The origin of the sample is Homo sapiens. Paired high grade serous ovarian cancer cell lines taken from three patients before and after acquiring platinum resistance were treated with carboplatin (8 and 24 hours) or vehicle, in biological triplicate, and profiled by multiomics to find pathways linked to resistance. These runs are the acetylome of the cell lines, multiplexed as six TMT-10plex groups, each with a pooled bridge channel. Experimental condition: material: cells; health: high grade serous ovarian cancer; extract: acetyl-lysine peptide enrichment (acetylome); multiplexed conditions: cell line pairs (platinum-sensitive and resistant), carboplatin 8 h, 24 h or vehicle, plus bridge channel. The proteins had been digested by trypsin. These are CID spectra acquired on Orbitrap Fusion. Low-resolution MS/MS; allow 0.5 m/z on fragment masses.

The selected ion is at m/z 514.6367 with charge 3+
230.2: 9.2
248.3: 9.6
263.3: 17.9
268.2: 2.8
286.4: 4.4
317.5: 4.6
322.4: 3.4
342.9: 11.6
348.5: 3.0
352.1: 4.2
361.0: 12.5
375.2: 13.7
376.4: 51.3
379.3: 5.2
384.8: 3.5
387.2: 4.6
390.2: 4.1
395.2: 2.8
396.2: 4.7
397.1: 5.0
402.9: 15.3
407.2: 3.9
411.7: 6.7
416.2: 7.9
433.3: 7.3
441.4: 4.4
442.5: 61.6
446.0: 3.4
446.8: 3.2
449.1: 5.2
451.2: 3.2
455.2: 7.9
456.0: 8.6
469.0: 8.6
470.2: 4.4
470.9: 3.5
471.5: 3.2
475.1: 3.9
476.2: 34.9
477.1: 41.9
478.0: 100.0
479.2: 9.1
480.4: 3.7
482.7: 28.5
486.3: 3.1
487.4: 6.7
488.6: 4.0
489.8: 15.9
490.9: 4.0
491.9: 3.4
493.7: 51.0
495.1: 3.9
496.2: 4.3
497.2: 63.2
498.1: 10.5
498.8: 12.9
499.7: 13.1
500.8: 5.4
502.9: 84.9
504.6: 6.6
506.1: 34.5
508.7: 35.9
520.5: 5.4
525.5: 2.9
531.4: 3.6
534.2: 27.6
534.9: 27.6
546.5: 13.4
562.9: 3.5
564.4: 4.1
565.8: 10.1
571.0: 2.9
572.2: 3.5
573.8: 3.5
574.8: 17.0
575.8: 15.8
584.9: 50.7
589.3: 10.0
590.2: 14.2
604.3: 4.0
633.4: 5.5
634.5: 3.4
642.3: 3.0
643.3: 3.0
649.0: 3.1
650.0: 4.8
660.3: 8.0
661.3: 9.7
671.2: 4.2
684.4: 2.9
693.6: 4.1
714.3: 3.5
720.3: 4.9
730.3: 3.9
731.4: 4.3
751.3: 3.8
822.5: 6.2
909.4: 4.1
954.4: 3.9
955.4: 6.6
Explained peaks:
mz,ion
546.5,y2 +K(+42.01)K(+229.16)
633.4,y3 +S
361.0,y4(2+) +S
751.3,b5
822.5,b6 +A
498.8,b8(2+) +SS
402.9,b6-18(2+)
489.8,b8-18(2+)
376.4,y1 or b5(2+)
508.7,prec-18(3+)
Rank 1: (+229.16)-YSGLTASSK(+42.01)K(+229.16)
Confidence in the match: 0.99
PTMs: a TMT 6/10/11-plex tag on the N-terminus, acetylation on K9 and a TMT 6/10/11-plex tag on K10
Elemental formula: C63[13C]8H118N14[15N]2O21
Calculated monoisotopic mass: 1540.8867 Da
Mass error: +1.0 ppm
Share of listed intensity explained: 14%
Cleavages seen: 4 of 9
Protein's organism: Homo sapiens
Residues the ladder does not order: Y1-T5, K9-K10